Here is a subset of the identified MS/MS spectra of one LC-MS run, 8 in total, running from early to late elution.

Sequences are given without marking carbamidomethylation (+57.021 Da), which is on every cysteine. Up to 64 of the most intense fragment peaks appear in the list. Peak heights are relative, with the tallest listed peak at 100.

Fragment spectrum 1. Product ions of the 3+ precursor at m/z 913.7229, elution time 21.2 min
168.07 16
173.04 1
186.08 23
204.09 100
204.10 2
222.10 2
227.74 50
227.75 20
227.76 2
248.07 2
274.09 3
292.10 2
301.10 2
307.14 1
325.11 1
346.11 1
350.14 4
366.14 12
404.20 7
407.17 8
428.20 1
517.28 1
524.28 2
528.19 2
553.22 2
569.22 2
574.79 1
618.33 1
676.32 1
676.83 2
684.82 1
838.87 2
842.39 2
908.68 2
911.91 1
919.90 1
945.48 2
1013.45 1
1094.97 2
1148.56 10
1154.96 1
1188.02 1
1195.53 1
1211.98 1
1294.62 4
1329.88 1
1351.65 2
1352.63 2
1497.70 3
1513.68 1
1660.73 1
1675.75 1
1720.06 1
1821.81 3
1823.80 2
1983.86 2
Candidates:
1. GGNVTLPCK, glycosylated (about 1794 Da of glycan, composition uncertain) - 0.90
Peak labels: 307.14 is y2 +CK, 404.20 is y3 +P, 517.28 is y4 +L, 618.33 is y5 +T, 524.28 is b6-H2O, 168.07 is HexNAc-2H2O oxonium, 186.08 is HexNAc-H2O oxonium, 204.09 is HexNAc oxonium, 366.14 is HexHexNAc oxonium, 528.19 is Hex2HexNAc oxonium, 574.79 is Y1^2, 676.32 is Y2^2, 945.48 is Y0, 1148.56 is Y1, 1294.62 is Y1+Fuc, 1351.65 is Y2, 1497.70 is Y2+Fuc, 1513.68 is Y3, 1675.75 is Y4

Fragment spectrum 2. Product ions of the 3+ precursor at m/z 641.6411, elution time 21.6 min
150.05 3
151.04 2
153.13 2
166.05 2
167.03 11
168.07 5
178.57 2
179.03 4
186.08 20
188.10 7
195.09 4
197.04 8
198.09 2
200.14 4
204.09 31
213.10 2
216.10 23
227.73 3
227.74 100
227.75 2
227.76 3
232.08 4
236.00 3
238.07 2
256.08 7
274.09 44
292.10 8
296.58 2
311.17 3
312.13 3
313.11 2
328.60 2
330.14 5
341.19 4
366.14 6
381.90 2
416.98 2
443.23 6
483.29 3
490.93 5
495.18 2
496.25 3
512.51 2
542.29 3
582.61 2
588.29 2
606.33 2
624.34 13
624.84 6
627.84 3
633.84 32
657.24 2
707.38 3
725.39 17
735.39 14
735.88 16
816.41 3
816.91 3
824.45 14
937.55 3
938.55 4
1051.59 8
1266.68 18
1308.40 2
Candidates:
1. NTNLVTPSVGHK with O-linked sugar of composition HexNAc1Hex1NeuAc1 (+656.228 Da); the site is not settled - 0.90
Peak labels: 341.19 is y3 +GHK, 624.34 is y6 +PSV, 725.39 is y7 +T, 824.45 is y8 +V, 937.55 is y9 +L, 1051.59 is y10 +N, 216.10 is b2 +NT, 330.14 is b3 +N, 443.23 is b4 +L, 542.29 is b5 +V, 606.33 is y6-H2O, 707.38 is y7-H2O, 198.09 is b2-H2O, 312.13 is b3-H2O, 313.11 is b3-NH3, 188.10 is a2, 168.07 is HexNAc-2H2O oxonium, 186.08 is HexNAc-H2O oxonium, 204.09 is HexNAc oxonium, 274.09 is NeuAc-H2O oxonium, 292.10 is NeuAc oxonium, 366.14 is HexHexNAc oxonium, 633.84 is Y0^2, 657.24 is HexHexNAcNeuAc oxonium, 735.39 is Y1^2, 1266.68 is Y0, 195.09 is internal-GH, 735.88 is Y1^2+i, 938.55 is y9+i

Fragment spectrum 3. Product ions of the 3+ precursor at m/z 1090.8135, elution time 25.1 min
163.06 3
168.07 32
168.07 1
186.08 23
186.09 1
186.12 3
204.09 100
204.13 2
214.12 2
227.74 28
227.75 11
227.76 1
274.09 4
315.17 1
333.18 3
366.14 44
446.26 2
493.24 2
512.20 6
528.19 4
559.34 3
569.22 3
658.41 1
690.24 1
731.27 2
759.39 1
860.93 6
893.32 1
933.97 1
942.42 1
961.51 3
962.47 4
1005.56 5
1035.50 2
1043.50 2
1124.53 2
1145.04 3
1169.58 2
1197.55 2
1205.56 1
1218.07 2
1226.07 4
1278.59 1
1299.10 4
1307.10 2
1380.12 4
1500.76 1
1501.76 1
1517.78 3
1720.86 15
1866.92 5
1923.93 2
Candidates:
1. NVETNNSTVLIEGK with an N-glycan of about 1753 Da, composition not settled - 0.90
Peak labels: 204.13 is y2 +GK, 333.18 is y3 +E, 446.26 is y4 +I, 559.34 is y5 +L, 658.41 is y6 +V, 214.12 is b2 +NV, 942.42 is b9-NH3, 186.12 is a2, 315.17 is a3, 168.07 is HexNAc-2H2O oxonium, 186.08 is HexNAc-H2O oxonium, 204.09 is HexNAc oxonium, 366.14 is HexHexNAc oxonium, 512.20 is HexHexNAcFuc oxonium, 528.19 is Hex2HexNAc oxonium, 759.39 is Y0^2, 860.93 is Y1^2, 933.97 is Y1+Fuc^2, 962.47 is Y2^2, 1035.50 is Y2+Fuc^2, 1043.50 is Y3^2, 1124.53 is Y4^2, 1205.56 is Y5^2, 1517.78 is Y0, 1720.86 is Y1, 1866.92 is Y1+Fuc, 1923.93 is Y2

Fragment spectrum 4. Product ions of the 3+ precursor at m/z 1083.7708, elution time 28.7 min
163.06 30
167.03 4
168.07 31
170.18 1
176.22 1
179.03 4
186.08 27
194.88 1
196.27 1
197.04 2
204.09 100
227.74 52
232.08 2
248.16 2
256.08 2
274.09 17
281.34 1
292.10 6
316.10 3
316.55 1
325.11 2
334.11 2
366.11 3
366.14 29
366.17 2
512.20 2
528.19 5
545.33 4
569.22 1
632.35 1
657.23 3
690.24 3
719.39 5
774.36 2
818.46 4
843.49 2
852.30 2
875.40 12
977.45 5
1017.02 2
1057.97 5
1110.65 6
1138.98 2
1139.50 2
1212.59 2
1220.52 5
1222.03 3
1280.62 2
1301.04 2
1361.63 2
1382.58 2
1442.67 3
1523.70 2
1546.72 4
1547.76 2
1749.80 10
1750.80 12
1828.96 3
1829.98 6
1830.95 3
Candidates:
1. GNYSCFVSSPSITK, glycosylated (about 1703 Da of glycan, composition uncertain) - 0.90
Peak labels: 248.16 is y2 +TK, 545.33 is y5 +PSI, 632.35 is y6 +S, 719.39 is y7 +S, 818.46 is y8 +V, 1212.59 is y11 +SCF, 168.07 is HexNAc-2H2O oxonium, 186.08 is HexNAc-H2O oxonium, 204.09 is HexNAc oxonium, 366.14 is HexHexNAc oxonium, 528.19 is Hex2HexNAc oxonium, 875.40 is Y1^2, 1057.97 is Y3^2, 1546.72 is Y0, 1749.80 is Y1, 1750.80 is Y1+i

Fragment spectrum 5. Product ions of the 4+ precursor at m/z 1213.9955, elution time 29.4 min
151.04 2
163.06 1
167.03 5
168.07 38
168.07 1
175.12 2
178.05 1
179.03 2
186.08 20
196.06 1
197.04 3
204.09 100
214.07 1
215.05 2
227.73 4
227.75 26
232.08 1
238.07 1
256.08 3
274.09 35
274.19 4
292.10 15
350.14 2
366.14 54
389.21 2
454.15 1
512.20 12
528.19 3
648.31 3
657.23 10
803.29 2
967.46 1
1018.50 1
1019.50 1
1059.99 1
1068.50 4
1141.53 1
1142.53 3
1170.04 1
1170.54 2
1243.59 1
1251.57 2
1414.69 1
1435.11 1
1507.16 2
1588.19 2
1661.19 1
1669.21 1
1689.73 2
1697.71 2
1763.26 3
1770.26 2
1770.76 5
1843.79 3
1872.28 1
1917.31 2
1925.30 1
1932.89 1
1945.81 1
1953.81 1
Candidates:
1. SPQSN(HexNAc6Hex6Fuc1NeuAc2)GTSGVEQICVDVR picked at isotope +1 - 0.90
Intensity explained: 75%; Residues whose order the peaks leave open: S1-V10, E11-I13, C14-V15
Peak labels: 175.12 is y1 +R, 274.19 is y2 +V, 389.21 is y3 +D, 648.31 is y5 +CV, 1018.50 is y8 +EQI, 168.07 is HexNAc-2H2O oxonium, 186.08 is HexNAc-H2O oxonium, 204.09 is HexNAc oxonium, 274.09 is NeuAc-H2O oxonium, 292.10 is NeuAc oxonium, 366.14 is HexHexNAc oxonium, 512.20 is HexHexNAcFuc oxonium, 528.19 is Hex2HexNAc oxonium, 657.23 is HexHexNAcNeuAc oxonium, 1068.50 is Y1^2, 1141.53 is Y1+Fuc^2, 1170.04 is Y2^2, 1019.50 is y8+i, 1170.54 is Y2^2+i

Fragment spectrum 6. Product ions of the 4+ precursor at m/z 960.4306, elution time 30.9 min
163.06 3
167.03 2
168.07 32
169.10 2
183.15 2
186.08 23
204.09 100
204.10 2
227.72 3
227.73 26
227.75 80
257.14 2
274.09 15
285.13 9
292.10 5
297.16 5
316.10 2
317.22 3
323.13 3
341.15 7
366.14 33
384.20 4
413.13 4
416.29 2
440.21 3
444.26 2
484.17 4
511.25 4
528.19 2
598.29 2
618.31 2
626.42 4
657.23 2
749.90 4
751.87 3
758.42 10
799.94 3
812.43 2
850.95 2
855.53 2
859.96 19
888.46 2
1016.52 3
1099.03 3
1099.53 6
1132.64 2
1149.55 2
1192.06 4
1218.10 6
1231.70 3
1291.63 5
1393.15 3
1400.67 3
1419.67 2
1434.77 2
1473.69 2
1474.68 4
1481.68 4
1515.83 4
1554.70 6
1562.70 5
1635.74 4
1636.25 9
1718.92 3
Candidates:
1. FHVNYTQPLVAVK with an N-glycan of about 2321 Da, composition not settled, taking the precursor as the M+2 isotope peak - 0.90
Peak labels: 317.22 is y3 +AVK, 416.29 is y4 +V, 626.42 is y6 +PL, 855.53 is y8 +TQ, 1132.64 is y10 +NY, 1231.70 is y11 +V, 285.13 is b2 +FH, 384.20 is b3 +V, 257.14 is a2, 168.07 is HexNAc-2H2O oxonium, 186.08 is HexNAc-H2O oxonium, 204.09 is HexNAc oxonium, 366.14 is HexHexNAc oxonium, 528.19 is Hex2HexNAc oxonium, 758.42 is Y0^2, 859.96 is Y1^2, 1515.83 is Y0, 1718.92 is Y1

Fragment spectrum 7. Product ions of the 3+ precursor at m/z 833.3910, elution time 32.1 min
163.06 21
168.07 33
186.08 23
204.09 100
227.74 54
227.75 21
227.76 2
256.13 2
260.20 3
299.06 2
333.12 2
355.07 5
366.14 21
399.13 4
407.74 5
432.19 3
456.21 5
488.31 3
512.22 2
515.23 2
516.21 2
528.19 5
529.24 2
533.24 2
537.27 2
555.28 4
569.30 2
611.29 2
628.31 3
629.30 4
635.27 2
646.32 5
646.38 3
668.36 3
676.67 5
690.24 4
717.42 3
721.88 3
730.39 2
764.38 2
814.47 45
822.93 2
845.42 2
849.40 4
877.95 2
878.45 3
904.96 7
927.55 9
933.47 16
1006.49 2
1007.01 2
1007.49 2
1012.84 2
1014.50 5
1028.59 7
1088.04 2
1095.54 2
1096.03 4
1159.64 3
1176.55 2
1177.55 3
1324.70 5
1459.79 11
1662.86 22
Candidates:
1. VSN(HexNAc2Hex3Fuc1)MTLPASAEVLK - 0.90
Intensity explained: 69%; Residues whose order the peaks leave open: V1-N3, S9-A10, E11-V12, L13-K14
Peak labels: 260.20 is y2 +LK, 488.31 is y4 +EV, 646.38 is y6 +SA, 717.42 is y7 +A, 814.47 is y8 +P, 407.74 is y8^2, 927.55 is y9 +L, 1028.59 is y10 +T, 1159.64 is y11 +M, 432.19 is b4, 533.24 is b5 +T, 646.32 is b6 +L, 515.23 is b5-H2O, 516.21 is b5-NH3, 628.31 is b6-H2O, 629.30 is b6-NH3, 168.07 is HexNAc-2H2O oxonium, 186.08 is HexNAc-H2O oxonium, 204.09 is HexNAc oxonium, 366.14 is HexHexNAc oxonium, 528.19 is Hex2HexNAc oxonium, 676.67 is Y3^3, 730.39 is Y0^2, 904.96 is Y1+Fuc^2, 933.47 is Y2^2, 1006.49 is Y2+Fuc^2, 1014.50 is Y3^2, 1095.54 is Y4^2, 1176.55 is Y5^2, 1459.79 is Y0, 1662.86 is Y1, 256.13 is internal-PAS, 333.12 is internal-SNM, 456.21 is internal-PASAE, 555.28 is internal-PASAEV

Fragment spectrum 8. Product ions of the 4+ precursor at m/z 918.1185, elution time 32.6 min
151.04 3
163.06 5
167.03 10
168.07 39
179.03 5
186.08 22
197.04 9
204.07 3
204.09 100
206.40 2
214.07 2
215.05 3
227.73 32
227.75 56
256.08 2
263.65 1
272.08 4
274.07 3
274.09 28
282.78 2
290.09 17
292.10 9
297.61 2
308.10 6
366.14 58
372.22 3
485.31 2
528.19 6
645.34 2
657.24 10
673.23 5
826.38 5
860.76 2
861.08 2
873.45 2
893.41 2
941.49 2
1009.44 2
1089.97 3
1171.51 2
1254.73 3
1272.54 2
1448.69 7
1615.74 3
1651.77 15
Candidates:
1. N(HexNAc4Hex5NeuAc1NeuGc1)STLCDLCIGPAK - 0.90
Intensity explained: 66%; Residues whose order the peaks leave open: N1-C5, D6-L7, G10-K13
Peak labels: 372.22 is y4, 485.31 is y5 +I, 645.34 is y6 +C, 873.45 is y8 +DL, 168.07 is HexNAc-2H2O oxonium, 186.08 is HexNAc-H2O oxonium, 204.09 is HexNAc oxonium, 274.09 is NeuAc-H2O oxonium, 290.09 is NeuGc-H2O oxonium, 292.10 is NeuAc oxonium, 308.10 is NeuGc oxonium, 366.14 is HexHexNAc oxonium, 528.19 is Hex2HexNAc oxonium, 657.24 is HexHexNAcNeuAc oxonium, 826.38 is Y1^2, 1089.97 is Y4^2, 1448.69 is Y0, 1651.77 is Y1

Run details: Enzyme: trypsin. Fragmentation = HCD.